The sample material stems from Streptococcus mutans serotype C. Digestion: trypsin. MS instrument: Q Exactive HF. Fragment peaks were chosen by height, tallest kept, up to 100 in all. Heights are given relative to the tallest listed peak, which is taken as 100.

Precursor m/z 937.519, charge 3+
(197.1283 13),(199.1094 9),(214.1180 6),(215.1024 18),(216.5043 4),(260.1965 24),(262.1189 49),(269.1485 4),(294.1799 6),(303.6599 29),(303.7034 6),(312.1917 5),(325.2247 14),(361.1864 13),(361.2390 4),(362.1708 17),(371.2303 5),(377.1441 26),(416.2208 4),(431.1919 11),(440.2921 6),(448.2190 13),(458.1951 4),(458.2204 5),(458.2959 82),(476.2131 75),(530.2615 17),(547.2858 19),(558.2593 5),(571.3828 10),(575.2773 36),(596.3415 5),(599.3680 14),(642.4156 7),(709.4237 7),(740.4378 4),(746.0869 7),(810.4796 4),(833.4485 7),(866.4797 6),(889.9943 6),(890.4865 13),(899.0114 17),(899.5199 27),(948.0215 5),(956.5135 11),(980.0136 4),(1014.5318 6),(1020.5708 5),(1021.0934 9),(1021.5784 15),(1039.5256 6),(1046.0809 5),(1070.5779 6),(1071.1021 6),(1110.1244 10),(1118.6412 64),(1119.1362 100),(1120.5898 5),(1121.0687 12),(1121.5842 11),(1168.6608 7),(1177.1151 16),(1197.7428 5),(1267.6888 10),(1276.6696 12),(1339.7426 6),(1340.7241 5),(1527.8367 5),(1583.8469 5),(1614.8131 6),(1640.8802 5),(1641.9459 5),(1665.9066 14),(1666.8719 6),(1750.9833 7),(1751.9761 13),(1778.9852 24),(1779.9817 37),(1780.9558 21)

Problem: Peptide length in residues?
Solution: 26 residues.

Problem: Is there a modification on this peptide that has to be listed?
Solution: Nope.

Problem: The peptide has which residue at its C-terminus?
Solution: Lysine, i.e. K.

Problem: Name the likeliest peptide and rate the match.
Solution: VDFNVPVKDGVITNDNRITAALPTIK - almost certain

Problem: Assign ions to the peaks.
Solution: 260.1965 y2; 361.2390 y3; 458.2959 y4; 571.3828 y5; 642.4156 y6; 1197.7428 y11; 599.3680 y11^2+; 1527.8367 y14; 899.0114 y17^2+; 956.5135 y18^2+; 1020.5708 y19^2+; 1118.6412 y21^2+; 215.1024 b2; 362.1708 b3; 476.2131 b4; 575.2773 b5; 1014.5318 b9; 1120.5898 b21^2+; 1177.1151 b22^2+; 440.2921 y4-H2O; 1778.9852 y17-H2O; 1779.9817 y17-NH3; 889.9943 y17-H2O^2+; 890.4865 y17-NH3^2+; 948.0215 y18-NH3^2+; 1110.1244 y21-NH3^2+; 458.1951 b4-H2O; 558.2593 b5-NH3; 1267.6888 b24-NH3^2+; 448.2190 a4; 547.2858 a5; 197.1283 int(VP); 199.1094 int(PT); 214.1180 int(NV); 262.1189 int(FN); 294.1799 int(LPT-H2O); 312.1917 int(LPT); 325.2247 int(PVK); 361.1864 int(FNV); 371.2303 int(GVIT); 377.1441 int(DFN); 596.3415 int(PVKDGV); 899.5199 y17^2+ iso1; 1119.1362 y21^2+ iso1